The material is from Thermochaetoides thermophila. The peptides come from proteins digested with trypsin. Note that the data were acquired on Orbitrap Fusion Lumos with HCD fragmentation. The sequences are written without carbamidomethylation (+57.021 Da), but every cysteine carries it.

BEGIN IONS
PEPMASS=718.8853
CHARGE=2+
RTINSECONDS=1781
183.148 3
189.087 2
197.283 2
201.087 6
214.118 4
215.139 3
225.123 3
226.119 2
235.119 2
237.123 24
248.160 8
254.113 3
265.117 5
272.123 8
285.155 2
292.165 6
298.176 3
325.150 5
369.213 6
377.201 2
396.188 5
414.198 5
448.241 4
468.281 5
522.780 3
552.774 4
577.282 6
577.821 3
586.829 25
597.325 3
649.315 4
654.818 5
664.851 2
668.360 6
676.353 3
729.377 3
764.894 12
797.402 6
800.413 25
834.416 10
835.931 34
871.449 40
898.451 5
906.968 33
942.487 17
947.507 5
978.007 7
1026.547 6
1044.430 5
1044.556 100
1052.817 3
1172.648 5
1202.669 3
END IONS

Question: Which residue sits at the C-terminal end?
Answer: K (lysine).

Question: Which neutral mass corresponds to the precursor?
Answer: Multiplying (m/z − 1.00728) by 2 gives a neutral mass of 1435.756 Da.

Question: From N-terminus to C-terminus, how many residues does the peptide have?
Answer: 13 residues.

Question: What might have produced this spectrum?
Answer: TYKPLSAVEAETK
Conf.: very strong

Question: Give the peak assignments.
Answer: 1044.556 [y10]; 586.829 [y11++]; 237.123 [a2]; 834.416 [y8]; 248.160 [y2]; 292.165 [YK internal]; 201.087 [EA internal]; 577.282 [y5]; 1026.547 [y10-H2O]; 668.360 [y12++]; 369.213 [PLSA internal]; 947.507 [y9]; 468.281 [PLSAV internal]; 1172.648 [y11]; 265.117 [b2]; 448.241 [y4]; 597.325 [PLSAVE internal]; 729.377 [y7-H2O]; 676.353 [y6]; 298.176 [PLS internal]; 577.821 [y11-H2O++]; 522.780 [y10++]; 377.201 [y3]